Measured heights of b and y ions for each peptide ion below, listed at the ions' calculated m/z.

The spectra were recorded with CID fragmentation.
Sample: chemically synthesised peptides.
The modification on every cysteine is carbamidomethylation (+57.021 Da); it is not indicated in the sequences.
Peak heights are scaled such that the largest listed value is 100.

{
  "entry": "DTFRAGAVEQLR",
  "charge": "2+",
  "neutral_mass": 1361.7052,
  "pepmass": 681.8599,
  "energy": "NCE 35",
  "Mz": [624.346,843.468,772.431,416.262,947.458,818.416,520.251,545.304,644.373,1188.601,573.823,648.310,715.410,719.347,1075.517,288.203,500.288,538.262,591.289,594.804],
  "height": [100,13,10,9,9,5,4,4,4,4,3,2,2,2,2,1,1,1,1,1],
  "assignment": ["y11^2+","y8","y7","y3","b9","b8","b4","y4","y5","b11","y10^2+","b6","y6","b7","b10","y2","y9^2+","b10^2+","b5","b11^2+"]
}

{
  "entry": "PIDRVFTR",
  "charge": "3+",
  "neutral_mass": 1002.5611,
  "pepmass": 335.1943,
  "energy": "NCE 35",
  "Mz": [397.219,453.761,339.706,211.144,326.171,241.640,423.235,175.119,276.167,291.174,522.303,364.708],
  "height": [100,99,12,5,5,4,4,3,2,2,2,1],
  "assignment": ["y6^2+","y7^2+","y5^2+","b2","b3","b4^2+","y3","y1","y2","b5^2+","y4","b6^2+"]
}

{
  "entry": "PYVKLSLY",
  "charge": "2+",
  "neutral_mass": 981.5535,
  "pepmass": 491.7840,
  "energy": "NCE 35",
  "Mz": [722.445,261.123,801.487,885.508,623.376,182.081,401.247,360.192,601.371,295.165,688.403,301.189,382.197,443.258,344.705],
  "height": [100,37,33,26,24,23,21,15,9,8,8,2,2,2,1],
  "assignment": ["y6","b2","b7","y7","y5","y1","b7^2+","b3","b5","y2","b6","b5^2+","y3","y7^2+","b6^2+"]
}

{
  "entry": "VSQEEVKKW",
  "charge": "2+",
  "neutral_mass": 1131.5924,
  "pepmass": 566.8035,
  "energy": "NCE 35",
  "Mz": [464.759,517.269,473.753,928.510,333.192,205.097,461.287,818.441,689.398,946.499,560.355,672.320,800.415,400.711,444.209,345.203,409.724,187.108,573.251,1033.531],
  "height": [100,66,63,44,22,20,17,17,15,15,12,12,10,7,7,5,5,2,2,2],
  "assignment": ["b8^2+","y8^2+","y7^2+","b8","y2","y1","y3","y6","y5","y7","y4","b6","b7","b7^2+","b4","y5^2+","y6^2+","b2","b5","y8"]
}